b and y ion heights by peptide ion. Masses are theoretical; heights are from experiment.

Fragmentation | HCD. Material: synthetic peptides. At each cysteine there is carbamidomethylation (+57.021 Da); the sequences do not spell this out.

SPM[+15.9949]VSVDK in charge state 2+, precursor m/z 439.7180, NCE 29
147.113 27 y1
185.092 12 b2
262.140 17 y2
332.127 5 b3
347.676 4 y6²⁺
361.208 6 y3
396.202 100 y7²⁺
431.196 7 b4
448.240 24 y4
518.228 1 b5
547.309 28 y5
694.344 27 y6
732.323 2 b7
791.397 4 y7

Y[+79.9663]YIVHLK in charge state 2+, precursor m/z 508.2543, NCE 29
147.113 19 y1
260.197 22 y2
386.739 11 y6²⁺
397.256 56 y3
407.100 49 b2
496.324 76 y4
520.184 17 b3
609.408 100 y5
619.253 3 b4
756.312 18 b5
772.472 25 y6
869.396 9 b6

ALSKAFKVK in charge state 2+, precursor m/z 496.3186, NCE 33
147.113 49 y1
185.128 39 b2
236.150 8 b5²⁺
246.181 21 y2
272.160 8 b3
360.742 11 y6²⁺
374.276 11 y3
400.255 6 b4
404.258 46 y7²⁺
423.266 5 b8²⁺
460.800 22 y8²⁺
471.293 15 b5
521.345 20 y4
592.382 71 y5
618.361 15 b6
720.477 27 y6
746.456 11 b7
807.509 100 y7
845.524 16 b8
920.593 4 y8

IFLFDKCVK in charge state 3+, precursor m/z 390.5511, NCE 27
147.113 10 y1
246.181 3 y2
261.160 39 b2
267.657 2 y4²⁺
325.171 2 y5²⁺
398.705 50 y6²⁺
406.212 16 y3
455.247 67 y7²⁺
528.781 82 y8²⁺
534.307 25 y4
649.334 47 y5
796.402 100 y6
909.486 10 y7

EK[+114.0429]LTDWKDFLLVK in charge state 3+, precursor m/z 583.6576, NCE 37
147.113 81 y1
243.140 4 b3²⁺
246.181 51 y2
359.265 23 y3
372.188 15 b2
431.773 8 y7²⁺
472.349 12 y4
485.272 12 b3
524.813 42 y8²⁺
582.327 9 y9²⁺
586.320 2 b4
619.418 26 y5
632.850 23 y10²⁺
639.312 2 b9²⁺
689.392 17 y11²⁺
701.346 7 b5
734.445 100 y6
862.540 39 y7
887.426 3 b6
1048.619 8 y8
1163.646 6 y9
1264.694 5 y10

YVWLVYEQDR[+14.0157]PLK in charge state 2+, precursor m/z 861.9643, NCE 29
263.139 17 b2
357.250 7 y3
449.218 53 b3
527.366 17 y4
562.302 33 b4
581.317 8 y9²⁺
637.859 19 y10²⁺
642.393 8 y5
661.371 15 b5
730.898 90 y11²⁺
770.452 19 y6
824.434 6 b6
899.495 32 y7
1062.558 100 y8
1161.626 84 y9
1274.710 35 y10
1366.679 7 b10
1460.790 18 y11

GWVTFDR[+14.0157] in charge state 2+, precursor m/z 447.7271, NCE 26
189.135 11 y1
244.108 97 b2
304.162 3 y2
326.177 1 y5²⁺
343.176 5 b3
444.224 2 b4
451.230 19 y3
552.278 91 y4
651.346 100 y5

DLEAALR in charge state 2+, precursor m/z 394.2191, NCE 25
175.119 8 y1
229.118 27 b2
288.203 4 y2
358.161 4 b3
359.240 12 y3
430.277 50 y4
559.320 100 y5

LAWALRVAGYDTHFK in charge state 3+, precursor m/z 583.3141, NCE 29
147.113 7 y1
185.128 23 b2
294.181 6 y2
356.219 1 b6²⁺
371.208 3 b3
431.240 3 y3
442.245 3 b4
532.288 11 y4
597.307 3 y10²⁺
647.315 4 y5
653.849 16 y11²⁺
689.367 48 y12²⁺
782.407 100 y13²⁺
817.926 42 y14²⁺
867.400 5 y7
938.557 3 b9
1037.505 1 y9

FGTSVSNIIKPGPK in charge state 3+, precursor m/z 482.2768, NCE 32
147.113 4 y1
205.097 34 b2
244.166 8 y2
301.187 8 y3
306.145 4 b3
320.213 2 y6²⁺
376.755 3 y7²⁺
393.177 1 b4
398.240 100 y4
433.777 8 y8²⁺
477.293 37 y9²⁺
526.335 42 y5
526.827 21 y10²⁺
570.343 31 y11²⁺
620.867 20 y12²⁺
639.419 76 y6
649.377 40 y13²⁺
752.503 19 y7
866.546 21 y8
953.578 49 y9
1052.646 5 y10
1139.678 3 y11

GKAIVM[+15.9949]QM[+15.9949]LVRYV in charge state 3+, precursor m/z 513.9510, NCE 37
118.086 6 y1
186.124 50 b2
257.161 23 b3
281.150 12 y2
308.678 11 b6²⁺
370.245 22 b4
372.707 3 b7²⁺
437.251 62 y3
446.225 5 b8²⁺
462.752 2 y7²⁺
469.313 37 b5
536.319 82 y4
616.349 11 b6
649.403 100 y5
744.407 11 b7
796.439 20 y6
891.443 3 b8
924.497 11 y7
1071.533 3 y8